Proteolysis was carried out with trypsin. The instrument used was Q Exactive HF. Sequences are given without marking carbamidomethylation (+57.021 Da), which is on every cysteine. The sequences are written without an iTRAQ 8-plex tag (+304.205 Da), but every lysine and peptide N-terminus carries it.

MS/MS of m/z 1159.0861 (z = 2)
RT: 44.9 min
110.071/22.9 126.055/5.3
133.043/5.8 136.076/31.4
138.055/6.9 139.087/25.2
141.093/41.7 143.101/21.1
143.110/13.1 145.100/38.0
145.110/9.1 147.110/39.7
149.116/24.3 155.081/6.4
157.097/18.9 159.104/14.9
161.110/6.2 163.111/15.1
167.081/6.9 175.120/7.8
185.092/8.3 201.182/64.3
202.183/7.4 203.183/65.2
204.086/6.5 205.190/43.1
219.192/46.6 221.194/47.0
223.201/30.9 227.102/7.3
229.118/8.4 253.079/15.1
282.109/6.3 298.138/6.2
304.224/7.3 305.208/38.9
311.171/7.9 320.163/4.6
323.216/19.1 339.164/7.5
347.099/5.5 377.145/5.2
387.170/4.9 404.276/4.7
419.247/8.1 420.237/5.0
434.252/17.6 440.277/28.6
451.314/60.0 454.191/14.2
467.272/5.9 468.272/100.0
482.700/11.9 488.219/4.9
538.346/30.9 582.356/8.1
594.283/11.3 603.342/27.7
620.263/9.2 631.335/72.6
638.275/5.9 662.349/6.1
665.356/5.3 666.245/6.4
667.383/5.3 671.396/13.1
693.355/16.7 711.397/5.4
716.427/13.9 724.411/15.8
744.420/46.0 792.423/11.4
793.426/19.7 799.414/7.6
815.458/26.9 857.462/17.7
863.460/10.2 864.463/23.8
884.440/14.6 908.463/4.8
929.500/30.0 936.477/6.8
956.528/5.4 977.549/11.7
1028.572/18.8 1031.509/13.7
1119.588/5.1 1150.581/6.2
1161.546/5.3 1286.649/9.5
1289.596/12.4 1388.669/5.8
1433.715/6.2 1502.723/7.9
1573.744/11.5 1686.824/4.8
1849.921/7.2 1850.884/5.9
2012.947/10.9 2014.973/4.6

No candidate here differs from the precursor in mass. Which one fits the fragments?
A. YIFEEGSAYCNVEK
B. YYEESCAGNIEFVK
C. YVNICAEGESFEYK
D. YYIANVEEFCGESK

(D)
Matched b and y ions: 4 for A, 5 for B, 3 for C and 19 for D.

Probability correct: 99%
Fragment matches: b1 at 468.272; b2 at 631.335; y1 at 451.314; b3 at 744.420; Y immonium at 136.076; y2 at 538.346; b5 at 929.500; a1 at 440.277; a2 at 603.342; b4 at 815.458; b6 at 1028.572; y4 at 724.411; y5 at 884.440; a3 at 716.427; y6 at 1031.509; y8 at 1289.596; y11 at 1573.744; b8 at 1286.649; y10 at 1502.723; precursor-NH3^2+ at 1150.581; b9 at 1433.715; C(cam) immonium at 133.043; y9 at 1388.669; CGE internal at 347.099; y3 at 667.383; y12 at 1686.824